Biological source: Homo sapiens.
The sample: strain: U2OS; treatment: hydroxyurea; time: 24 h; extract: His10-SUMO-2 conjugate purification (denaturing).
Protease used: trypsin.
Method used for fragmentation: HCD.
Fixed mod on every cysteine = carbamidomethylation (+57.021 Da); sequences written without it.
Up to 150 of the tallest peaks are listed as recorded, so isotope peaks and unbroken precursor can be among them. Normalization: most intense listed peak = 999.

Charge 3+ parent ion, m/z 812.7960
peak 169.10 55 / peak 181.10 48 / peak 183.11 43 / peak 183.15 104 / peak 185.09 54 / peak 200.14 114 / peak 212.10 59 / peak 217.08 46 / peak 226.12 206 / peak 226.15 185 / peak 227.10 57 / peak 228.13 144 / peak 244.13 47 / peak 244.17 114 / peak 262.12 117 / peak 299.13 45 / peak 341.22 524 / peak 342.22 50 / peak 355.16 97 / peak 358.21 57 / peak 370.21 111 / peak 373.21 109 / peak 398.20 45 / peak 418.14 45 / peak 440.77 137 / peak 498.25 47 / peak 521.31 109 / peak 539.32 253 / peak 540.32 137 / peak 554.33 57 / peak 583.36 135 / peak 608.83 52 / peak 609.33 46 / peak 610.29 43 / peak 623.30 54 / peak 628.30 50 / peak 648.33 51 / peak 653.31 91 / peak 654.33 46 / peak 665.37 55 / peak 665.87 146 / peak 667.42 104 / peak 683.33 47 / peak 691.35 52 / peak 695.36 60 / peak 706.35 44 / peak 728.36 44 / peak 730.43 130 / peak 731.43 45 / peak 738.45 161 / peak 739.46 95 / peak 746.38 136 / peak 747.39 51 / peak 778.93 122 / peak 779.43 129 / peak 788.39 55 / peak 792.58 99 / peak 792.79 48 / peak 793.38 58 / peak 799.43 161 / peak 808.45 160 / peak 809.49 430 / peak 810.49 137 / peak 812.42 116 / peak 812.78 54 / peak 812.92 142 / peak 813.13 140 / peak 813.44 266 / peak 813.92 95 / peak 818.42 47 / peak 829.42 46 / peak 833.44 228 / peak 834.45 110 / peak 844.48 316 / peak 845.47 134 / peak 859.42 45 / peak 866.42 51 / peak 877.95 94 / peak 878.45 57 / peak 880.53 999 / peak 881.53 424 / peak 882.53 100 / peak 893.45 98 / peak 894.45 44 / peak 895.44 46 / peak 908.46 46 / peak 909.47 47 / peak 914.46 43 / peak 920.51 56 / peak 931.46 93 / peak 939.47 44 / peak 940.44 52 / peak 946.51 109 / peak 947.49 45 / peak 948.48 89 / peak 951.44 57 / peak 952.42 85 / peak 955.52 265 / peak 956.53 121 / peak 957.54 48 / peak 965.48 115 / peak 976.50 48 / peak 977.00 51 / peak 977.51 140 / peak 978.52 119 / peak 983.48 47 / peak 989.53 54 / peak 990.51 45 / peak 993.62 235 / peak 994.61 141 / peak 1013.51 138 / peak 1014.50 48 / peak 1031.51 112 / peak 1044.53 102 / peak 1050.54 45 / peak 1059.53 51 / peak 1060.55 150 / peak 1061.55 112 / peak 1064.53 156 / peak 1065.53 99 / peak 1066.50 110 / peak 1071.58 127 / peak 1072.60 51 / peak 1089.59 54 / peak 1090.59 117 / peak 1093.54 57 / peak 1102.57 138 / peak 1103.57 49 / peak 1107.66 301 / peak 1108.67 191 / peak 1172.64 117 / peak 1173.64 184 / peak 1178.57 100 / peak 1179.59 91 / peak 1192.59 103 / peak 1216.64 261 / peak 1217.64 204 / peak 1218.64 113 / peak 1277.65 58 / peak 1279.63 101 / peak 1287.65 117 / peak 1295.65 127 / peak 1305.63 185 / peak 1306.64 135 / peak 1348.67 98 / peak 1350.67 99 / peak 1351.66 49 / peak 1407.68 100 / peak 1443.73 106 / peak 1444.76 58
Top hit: (carb)-LSEPKPIFFNLNIAAAKPTPPK (almost certain, 99%)
Precursor error: +3.5 ppm
Bonds covered: 13 of 21
Protein match: Protein SON (SON, P18583)
Organism: Homo sapiens
Fragment matches:
244.17 y2
341.22 y3
539.32 y5
667.42 y6
738.45 y7
809.49 y8
880.53 y9
440.77 y9(2+)
993.62 y10
1107.66 y11
554.33 y11(2+)
244.13 b2
808.45 b7
955.52 b8
1216.64 b10
608.83 b10(2+)
665.37 b11(2+)
778.93 b13(2+)
226.15 y2-H2O
521.31 y5-H2O
226.12 b2-H2O
355.16 b3-H2O
989.53 b18-NH3(2+)
358.21 internal PIF
370.21 internal NIAA
583.36 internal PKPIF
730.43 internal PKPIFF
342.22 y3 isotope
540.32 y5 isotope
609.33 b10(2+) isotope
731.43 internal PKPIFF isotope
779.43 b13(2+) isotope
810.49 y8 isotope
881.53 y9 isotope
882.53 y9 2nd isotope
956.53 b8 isotope
957.54 b8 2nd isotope
1108.67 y11 isotope
1217.64 b10 isotope
1218.64 b10 2nd isotope